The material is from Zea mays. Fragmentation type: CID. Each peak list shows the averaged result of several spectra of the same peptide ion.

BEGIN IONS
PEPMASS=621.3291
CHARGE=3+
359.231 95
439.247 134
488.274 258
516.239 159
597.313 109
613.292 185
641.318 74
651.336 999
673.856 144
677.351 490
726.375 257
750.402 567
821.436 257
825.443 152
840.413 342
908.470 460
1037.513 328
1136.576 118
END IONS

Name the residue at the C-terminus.
Arginine, symbol R.

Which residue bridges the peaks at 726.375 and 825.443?
Subtraction gives 99.068, which matches the residue mass of valine (V) (99.068).

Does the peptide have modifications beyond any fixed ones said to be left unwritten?
No, nothing to report.

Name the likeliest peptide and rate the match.
ALAEMPLVESAVYEALR (99%)

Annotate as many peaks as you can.
359.231 [y3] | 488.274 [y4] | 651.336 [y5] | 750.402 [y6] | 821.436 [y7] | 908.470 [y8] | 1037.513 [y9] | 1136.576 [y10] | 673.856 [y12++] | 516.239 [b5] | 613.292 [b6] | 726.375 [b7] | 825.443 [b8] | 439.247 [internal-PLVE] | 597.313 [internal-PLVESA]

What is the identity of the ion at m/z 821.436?
That peak, m/z 821.436, is y7: the last 7 residues (AVYEALR), charge 1+.